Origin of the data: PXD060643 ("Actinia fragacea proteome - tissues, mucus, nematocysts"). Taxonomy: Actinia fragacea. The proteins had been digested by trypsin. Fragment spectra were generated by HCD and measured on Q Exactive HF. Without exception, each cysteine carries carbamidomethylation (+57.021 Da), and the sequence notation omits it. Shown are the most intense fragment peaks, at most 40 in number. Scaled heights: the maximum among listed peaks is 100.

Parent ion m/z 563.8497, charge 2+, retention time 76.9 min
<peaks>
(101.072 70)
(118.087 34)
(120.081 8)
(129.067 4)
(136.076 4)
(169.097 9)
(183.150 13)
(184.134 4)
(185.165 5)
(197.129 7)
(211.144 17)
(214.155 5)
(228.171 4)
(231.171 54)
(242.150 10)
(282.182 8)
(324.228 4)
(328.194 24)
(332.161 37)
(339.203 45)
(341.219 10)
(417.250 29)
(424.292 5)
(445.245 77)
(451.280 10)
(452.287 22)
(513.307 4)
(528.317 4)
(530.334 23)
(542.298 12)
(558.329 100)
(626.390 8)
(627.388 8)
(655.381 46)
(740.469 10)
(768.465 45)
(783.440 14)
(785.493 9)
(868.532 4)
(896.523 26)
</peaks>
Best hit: LPAYLPIQLV
P(correct): 98%
Mass error: +4.5 ppm
Matched intensity: 87%
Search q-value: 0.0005
From protein: Ubiquitin carboxyl-terminal hydrolase (LOC116289644, A0A6P8HA51)
Residues: 314-323
Observed mass: 1125.685 Da
Peptide ends: one end was not made by the enzyme
Assigned peaks:
<peaks>
(101.072 70) (immonium Q)
(118.087 34) (y1+)
(120.081 8) (unassigned)
(129.067 4) (unassigned)
(136.076 4) (immonium Y)
(169.097 9) (internal PA)
(183.150 13) (a2+)
(184.134 4) (unassigned)
(185.165 5) (unassigned)
(197.129 7) (unassigned)
(211.144 17) (b2+)
(214.155 5) (internal IQ-CO)
(228.171 4) (unassigned)
(231.171 54) (y2+)
(242.150 10) (internal IQ)
(282.182 8) (b3+)
(324.228 4) (internal LPI)
(328.194 24) (unassigned)
(332.161 37) (internal PAY)
(339.203 45) (internal PIQ)
(341.219 10) (y3-H2O+)
(417.250 29) (a4+)
(424.292 5) (unassigned)
(445.245 77) (b4+)
(451.280 10) (unassigned)
(452.287 22) (internal LPIQ)
(513.307 4) (unassigned)
(528.317 4) (unassigned)
(530.334 23) (a5+)
(542.298 12) (internal PAYLP)
(558.329 100) (b5+)
(626.390 8) (unassigned)
(627.388 8) (a6+)
(655.381 46) (b6+)
(740.469 10) (a7+)
(768.465 45) (b7+)
(783.440 14) (unassigned)
(785.493 9) (unassigned)
(868.532 4) (a8+)
(896.523 26) (b8+)
</peaks>